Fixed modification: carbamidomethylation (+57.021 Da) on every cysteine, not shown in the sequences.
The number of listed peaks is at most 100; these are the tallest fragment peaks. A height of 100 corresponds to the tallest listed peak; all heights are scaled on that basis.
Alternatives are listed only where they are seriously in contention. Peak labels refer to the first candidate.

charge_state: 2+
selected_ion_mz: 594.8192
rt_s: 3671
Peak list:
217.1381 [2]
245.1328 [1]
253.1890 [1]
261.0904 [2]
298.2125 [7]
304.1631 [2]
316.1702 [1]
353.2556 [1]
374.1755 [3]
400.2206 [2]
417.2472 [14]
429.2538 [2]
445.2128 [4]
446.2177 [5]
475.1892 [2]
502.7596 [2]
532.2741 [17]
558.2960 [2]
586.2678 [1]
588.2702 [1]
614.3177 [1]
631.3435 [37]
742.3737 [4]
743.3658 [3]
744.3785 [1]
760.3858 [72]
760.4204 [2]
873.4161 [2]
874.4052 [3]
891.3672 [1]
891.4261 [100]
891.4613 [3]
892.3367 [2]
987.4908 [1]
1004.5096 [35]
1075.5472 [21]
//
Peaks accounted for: 217.1381 (internal-IM-28), 245.1328 (internal-IM), 261.0904 (internal-ME), 298.2125 (b3), 304.1631 (y2), 316.1702 (internal-AIM), 374.1755 (internal-IME), 400.2206 (y3-17), 417.2472 (y3), 429.2538 (b4), 445.2128 (internal-AIME), 446.2177 (y7^2), 475.1892 (internal-MEVD), 502.7596 (y8^2), 532.2741 (y4), 558.2960 (b5), 614.3177 (y5-17), 631.3435 (y5), 742.3737 (y6-18), 743.3658 (y6-17), 760.3858 (y6), 873.4161 (y7-18), 874.4052 (y7-17), 891.4261 (y7), 987.4908 (y8-17), 1004.5096 (y8), 1075.5472 (y9)
Peptide: IAIMEVDLER (0.99)
Mods: none | Explained intensity: 96% | Bonds covered: 8 of 9 | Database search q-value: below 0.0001 | Observed mass: 1187.624 Da

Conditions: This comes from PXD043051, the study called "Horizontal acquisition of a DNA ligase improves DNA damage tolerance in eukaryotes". The sample was sourced from Adineta vaga. Sample conditions: material: whole animal soluble protein extract. The peptides result from digestion with trypsin. Tandem mass spectra were obtained on timsTOF Pro.